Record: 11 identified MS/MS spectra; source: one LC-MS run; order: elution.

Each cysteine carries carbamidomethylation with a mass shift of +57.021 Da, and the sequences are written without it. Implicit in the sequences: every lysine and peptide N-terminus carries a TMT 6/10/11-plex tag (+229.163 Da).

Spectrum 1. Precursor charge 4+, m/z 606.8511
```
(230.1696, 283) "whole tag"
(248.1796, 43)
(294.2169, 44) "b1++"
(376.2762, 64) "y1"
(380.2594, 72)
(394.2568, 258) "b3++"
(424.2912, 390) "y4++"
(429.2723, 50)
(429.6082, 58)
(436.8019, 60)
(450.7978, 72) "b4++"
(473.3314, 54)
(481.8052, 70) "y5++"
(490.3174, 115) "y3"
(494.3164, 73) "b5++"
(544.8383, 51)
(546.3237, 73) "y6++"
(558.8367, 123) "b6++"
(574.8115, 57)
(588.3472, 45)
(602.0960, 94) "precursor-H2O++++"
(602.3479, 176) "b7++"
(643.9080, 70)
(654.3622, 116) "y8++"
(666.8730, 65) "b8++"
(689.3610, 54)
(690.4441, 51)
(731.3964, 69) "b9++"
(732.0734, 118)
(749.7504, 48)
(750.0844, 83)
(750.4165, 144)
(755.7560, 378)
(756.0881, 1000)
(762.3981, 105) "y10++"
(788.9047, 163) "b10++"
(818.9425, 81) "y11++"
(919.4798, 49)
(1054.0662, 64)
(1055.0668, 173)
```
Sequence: KAELSESEEDKGGK isolated at M+1 (confident)
Protein's organism: Gallus gallus

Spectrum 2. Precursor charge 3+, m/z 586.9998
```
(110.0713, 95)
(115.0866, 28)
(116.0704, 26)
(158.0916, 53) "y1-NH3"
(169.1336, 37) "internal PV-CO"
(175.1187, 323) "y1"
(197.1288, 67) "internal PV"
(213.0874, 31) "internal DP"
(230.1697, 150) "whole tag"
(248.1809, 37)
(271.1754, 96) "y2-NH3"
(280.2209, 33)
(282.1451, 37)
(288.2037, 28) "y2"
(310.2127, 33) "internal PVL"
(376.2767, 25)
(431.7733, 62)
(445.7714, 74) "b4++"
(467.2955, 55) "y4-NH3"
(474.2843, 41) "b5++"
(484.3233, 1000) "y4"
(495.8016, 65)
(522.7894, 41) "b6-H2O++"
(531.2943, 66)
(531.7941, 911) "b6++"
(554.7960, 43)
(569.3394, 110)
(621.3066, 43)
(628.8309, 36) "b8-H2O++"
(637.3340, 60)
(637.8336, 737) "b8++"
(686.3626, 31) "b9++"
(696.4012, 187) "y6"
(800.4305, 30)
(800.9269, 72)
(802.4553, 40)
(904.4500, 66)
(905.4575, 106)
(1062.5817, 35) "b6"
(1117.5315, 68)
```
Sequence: KSSEGDPDPVLR isolated at M+1 (confident)
Protein's organism: Gallus gallus

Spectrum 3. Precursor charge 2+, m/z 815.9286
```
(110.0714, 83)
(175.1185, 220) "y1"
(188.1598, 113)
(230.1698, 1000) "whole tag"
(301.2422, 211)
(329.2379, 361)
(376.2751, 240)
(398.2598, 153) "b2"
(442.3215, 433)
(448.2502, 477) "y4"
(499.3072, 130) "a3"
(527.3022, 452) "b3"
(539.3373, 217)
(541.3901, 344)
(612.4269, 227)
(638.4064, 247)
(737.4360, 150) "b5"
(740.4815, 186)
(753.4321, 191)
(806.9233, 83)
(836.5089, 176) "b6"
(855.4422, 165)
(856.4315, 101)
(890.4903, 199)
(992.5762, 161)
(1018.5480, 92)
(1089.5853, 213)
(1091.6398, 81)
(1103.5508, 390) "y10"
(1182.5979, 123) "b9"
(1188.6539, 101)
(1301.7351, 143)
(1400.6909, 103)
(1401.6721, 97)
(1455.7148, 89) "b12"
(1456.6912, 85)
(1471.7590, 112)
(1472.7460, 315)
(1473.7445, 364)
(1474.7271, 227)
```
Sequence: PAEPLVCADTATR isolated at M+1 (confident)
Protein's organism: Gallus gallus

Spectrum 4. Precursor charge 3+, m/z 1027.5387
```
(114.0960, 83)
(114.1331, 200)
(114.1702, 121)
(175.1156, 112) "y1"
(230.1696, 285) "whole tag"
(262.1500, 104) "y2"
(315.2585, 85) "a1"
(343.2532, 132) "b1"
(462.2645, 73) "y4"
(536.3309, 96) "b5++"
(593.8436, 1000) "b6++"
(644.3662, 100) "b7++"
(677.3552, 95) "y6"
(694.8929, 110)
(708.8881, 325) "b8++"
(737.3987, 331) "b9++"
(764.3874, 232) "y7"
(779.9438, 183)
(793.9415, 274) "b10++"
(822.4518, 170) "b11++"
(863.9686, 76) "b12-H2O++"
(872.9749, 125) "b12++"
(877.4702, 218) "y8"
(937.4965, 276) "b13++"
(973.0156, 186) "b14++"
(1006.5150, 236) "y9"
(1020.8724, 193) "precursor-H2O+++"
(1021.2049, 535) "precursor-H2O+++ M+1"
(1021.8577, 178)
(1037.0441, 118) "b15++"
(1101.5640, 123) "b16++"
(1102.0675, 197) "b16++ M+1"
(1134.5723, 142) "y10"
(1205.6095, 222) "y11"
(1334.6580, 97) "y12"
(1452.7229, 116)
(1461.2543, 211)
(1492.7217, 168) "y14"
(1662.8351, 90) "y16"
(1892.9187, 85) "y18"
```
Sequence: LQNKEDTEGLGTEAQELSSQTVSR isolated at M+2 (confident)
Protein's organism: Gallus gallus

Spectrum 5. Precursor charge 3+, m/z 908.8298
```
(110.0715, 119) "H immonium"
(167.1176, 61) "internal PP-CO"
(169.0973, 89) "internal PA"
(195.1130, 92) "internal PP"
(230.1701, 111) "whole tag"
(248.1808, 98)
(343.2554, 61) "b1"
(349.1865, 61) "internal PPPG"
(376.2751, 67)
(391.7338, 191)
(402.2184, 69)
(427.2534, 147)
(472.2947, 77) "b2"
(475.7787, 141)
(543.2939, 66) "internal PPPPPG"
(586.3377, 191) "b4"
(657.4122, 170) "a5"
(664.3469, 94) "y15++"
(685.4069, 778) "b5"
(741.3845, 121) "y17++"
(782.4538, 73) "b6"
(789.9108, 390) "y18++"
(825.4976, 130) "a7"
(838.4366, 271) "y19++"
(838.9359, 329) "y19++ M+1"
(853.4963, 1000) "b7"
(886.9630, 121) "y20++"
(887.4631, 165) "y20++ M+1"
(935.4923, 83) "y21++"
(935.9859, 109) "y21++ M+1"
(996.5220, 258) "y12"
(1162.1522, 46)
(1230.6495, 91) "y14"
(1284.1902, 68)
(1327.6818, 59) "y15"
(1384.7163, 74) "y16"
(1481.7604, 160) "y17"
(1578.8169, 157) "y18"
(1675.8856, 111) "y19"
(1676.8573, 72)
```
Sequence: LEGGVPAPPPPPGPPHPAGSAAVGGPGR isolated at M+2 (confident)
Protein's organism: Gallus gallus

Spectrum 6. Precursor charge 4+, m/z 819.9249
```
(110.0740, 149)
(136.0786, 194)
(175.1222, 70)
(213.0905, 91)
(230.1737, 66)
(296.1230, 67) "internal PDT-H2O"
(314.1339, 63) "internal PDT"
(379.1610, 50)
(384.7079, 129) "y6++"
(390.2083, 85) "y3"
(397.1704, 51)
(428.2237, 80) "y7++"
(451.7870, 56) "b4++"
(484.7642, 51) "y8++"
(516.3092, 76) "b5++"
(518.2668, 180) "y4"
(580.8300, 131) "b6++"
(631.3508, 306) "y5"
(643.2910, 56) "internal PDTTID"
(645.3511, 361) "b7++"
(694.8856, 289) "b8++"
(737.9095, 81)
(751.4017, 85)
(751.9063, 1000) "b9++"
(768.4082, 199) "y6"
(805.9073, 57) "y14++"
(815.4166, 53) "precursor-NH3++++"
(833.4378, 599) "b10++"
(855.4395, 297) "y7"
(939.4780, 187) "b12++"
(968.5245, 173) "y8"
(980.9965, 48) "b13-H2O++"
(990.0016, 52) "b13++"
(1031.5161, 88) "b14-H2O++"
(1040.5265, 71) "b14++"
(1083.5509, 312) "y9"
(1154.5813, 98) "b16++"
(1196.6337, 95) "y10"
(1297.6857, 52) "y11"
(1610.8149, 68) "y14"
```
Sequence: SEVKEEEVNYPDTTIDLSHLQSQR isolated at M+1 (confident)
Protein's organism: Gallus gallus

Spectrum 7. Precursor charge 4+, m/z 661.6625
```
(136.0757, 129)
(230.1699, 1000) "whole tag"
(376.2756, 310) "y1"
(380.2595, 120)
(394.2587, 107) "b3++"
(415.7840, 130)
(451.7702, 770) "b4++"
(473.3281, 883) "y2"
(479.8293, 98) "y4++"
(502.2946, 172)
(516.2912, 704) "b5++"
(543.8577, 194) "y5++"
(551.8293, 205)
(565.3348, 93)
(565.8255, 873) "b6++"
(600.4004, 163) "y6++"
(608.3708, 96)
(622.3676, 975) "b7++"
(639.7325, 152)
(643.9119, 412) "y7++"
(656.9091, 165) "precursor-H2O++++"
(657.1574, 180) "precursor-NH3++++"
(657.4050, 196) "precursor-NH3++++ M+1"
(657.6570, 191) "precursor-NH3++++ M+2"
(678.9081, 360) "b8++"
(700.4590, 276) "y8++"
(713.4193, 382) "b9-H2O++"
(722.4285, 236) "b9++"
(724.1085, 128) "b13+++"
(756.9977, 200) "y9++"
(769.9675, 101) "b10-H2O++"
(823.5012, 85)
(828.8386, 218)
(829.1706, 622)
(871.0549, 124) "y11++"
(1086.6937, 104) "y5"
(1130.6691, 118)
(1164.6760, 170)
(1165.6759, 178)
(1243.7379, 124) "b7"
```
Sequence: KAEDEVLISIQQKPK isolated at M+1 (confident)
Protein's organism: Gallus gallus

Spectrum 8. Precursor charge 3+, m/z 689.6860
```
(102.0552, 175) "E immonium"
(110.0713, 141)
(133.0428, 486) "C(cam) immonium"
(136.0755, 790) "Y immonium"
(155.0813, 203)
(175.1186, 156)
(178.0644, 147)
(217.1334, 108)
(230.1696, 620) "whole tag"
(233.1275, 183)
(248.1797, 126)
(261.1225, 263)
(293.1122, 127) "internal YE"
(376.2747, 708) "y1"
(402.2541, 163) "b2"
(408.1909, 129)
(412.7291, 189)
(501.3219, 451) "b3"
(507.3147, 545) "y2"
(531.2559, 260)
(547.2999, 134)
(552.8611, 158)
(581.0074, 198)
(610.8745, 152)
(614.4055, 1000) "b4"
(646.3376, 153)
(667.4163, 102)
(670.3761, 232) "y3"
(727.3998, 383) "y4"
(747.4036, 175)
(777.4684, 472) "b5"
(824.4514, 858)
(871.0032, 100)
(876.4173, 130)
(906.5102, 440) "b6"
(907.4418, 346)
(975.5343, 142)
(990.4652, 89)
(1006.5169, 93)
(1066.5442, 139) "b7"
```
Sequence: ATVLYECCP[Oxidation]GYMK isolated at M+1 (probable)

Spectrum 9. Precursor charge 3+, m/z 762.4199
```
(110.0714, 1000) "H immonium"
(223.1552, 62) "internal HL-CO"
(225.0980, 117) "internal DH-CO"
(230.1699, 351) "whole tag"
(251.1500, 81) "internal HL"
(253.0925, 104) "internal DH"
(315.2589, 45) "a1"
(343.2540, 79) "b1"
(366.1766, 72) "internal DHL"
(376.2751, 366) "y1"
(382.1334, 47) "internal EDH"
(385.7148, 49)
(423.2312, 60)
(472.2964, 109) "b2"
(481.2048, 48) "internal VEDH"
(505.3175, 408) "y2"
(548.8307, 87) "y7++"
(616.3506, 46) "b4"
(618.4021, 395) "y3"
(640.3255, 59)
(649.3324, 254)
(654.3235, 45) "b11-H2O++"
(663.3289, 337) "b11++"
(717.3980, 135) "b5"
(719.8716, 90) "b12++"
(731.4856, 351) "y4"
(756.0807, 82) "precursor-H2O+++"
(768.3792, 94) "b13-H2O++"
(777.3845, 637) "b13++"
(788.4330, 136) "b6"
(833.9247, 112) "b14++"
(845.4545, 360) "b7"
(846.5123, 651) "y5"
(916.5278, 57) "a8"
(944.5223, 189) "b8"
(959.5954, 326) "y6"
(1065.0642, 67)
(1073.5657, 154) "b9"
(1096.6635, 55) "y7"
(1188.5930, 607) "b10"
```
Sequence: LESGTAGVEDHLDLLEK isolated at M+1 (confident)

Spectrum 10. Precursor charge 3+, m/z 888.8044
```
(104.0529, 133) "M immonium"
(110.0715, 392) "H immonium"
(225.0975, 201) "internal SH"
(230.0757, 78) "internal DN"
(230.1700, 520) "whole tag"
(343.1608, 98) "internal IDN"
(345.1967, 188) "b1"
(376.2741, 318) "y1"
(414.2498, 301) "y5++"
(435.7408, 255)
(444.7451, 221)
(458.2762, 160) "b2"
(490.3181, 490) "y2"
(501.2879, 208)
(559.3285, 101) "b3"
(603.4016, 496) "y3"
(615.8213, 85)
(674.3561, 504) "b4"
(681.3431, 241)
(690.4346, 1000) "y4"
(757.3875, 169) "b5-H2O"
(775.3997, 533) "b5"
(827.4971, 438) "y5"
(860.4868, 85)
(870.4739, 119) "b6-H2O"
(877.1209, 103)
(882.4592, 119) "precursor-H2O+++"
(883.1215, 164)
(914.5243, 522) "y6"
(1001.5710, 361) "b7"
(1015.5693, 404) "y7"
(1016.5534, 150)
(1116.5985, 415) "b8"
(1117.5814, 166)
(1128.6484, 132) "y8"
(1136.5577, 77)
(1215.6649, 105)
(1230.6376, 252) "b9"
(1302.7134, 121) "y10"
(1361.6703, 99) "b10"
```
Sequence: DLTDTLIDNMSSLTSHSINK isolated at M+1 (confident)

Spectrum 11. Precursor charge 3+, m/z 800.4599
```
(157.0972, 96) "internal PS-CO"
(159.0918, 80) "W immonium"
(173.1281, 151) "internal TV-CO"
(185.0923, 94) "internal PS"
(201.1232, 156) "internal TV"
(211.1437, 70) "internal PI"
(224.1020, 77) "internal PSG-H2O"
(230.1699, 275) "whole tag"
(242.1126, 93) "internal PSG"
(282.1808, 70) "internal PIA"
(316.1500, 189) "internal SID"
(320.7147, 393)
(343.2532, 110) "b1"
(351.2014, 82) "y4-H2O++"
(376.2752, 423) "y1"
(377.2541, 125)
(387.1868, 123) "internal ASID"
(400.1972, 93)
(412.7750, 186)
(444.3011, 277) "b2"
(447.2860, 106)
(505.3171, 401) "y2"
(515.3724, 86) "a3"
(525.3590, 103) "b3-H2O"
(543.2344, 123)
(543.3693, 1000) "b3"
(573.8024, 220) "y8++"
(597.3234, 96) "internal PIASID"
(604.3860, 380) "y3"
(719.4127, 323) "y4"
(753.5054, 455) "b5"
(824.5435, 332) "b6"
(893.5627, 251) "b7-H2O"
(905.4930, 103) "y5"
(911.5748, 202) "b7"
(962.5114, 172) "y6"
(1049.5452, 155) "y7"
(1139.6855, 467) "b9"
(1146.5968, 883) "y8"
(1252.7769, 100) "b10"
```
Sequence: ITVPIASIDIPSGWDVEK isolated at M+1 (confident)
Protein's organism: Gallus gallus

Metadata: The sample originates from Gallus gallus. Recorded for this sample: strain: specific-pathogen-free chicken; material: bursa of Fabricius; fraction: 5. Cleavage enzyme: trypsin. Acquired on Q Exactive Plus with HCD.